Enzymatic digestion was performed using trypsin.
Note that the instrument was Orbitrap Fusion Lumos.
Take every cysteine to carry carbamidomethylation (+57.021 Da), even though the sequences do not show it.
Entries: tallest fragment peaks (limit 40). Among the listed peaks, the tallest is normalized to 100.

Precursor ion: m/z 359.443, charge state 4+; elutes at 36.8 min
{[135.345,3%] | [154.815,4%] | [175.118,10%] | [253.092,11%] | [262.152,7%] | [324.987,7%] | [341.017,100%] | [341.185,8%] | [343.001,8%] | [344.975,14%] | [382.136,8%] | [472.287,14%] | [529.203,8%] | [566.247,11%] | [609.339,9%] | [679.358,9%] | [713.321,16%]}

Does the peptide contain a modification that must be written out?
No modifications to list.

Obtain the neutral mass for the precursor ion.
With 1.00728 as the proton mass, (m/z − 1.00728) × 4 = 1433.743 Da.

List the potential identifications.
FDHEIAIHIPSR (secure)

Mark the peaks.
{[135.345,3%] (unknown) | [154.815,4%] (unknown) | [175.118,10%] (y1+) | [253.092,11%] (unknown) | [262.152,7%] (y2+) | [324.987,7%] (unknown) | [341.017,100%] (unknown) | [341.185,8%] (unknown) | [343.001,8%] (unknown) | [344.975,14%] (unknown) | [382.136,8%] (int(DHE)) | [472.287,14%] (y4+) | [529.203,8%] (b4+) | [566.247,11%] (unknown) | [609.339,9%] (y5+) | [679.358,9%] (unknown) | [713.321,16%] (b6+)}

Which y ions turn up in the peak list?
y1, y2, y4 and y5.

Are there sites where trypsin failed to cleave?
Zero missed sites.

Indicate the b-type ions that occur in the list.
b4 and b6.